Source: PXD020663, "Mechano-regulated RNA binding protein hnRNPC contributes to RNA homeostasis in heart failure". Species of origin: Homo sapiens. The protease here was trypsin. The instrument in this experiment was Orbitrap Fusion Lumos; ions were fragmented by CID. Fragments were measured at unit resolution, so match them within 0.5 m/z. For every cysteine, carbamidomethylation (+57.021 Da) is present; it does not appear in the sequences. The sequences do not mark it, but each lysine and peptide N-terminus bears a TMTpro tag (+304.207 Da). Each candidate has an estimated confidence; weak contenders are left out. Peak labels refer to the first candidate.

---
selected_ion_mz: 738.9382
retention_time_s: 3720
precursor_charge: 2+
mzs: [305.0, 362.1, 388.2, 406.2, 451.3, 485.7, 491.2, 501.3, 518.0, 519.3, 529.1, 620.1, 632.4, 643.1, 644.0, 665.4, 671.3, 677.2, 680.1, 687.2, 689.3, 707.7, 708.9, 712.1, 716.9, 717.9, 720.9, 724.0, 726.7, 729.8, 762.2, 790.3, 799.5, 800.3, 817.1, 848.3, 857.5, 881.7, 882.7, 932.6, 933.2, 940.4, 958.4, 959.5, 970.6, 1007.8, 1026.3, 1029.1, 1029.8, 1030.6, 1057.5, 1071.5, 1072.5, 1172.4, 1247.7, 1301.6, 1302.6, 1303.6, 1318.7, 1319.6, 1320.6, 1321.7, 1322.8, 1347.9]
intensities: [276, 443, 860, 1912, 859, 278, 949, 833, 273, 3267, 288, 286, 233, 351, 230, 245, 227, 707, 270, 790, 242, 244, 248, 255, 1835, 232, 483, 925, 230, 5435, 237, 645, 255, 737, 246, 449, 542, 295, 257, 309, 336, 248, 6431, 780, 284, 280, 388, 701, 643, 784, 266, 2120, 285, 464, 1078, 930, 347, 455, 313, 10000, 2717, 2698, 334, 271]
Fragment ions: y7 at 677.2, y8 at 790.3, y10 at 958.4, y11 at 1071.5, b1 at 406.2, b2 at 519.3, b5 at 800.3, b6 at 857.5, b7 at 970.6, b8 at 1057.5, y10-H2O at 940.4, b2-H2O at 501.3, a2 at 491.2, p-H2O++ at 729.8, y10 13C at 959.5, y11 13C at 1072.5
Sequences that fit:
- TIPALGLSTSGR [99%]
Modified residues: only the fixed ones; Molecular formula: C58[13C]7H114N16[15N]2O20; Theoretical neutral mass: 1475.8632 Da; Mass error: -0.9 ppm; Share of listed intensity explained: 42%; Backbone bonds with an ion: 7 of 11; Order not fixed by the main ion series: P3-A4, T9-R12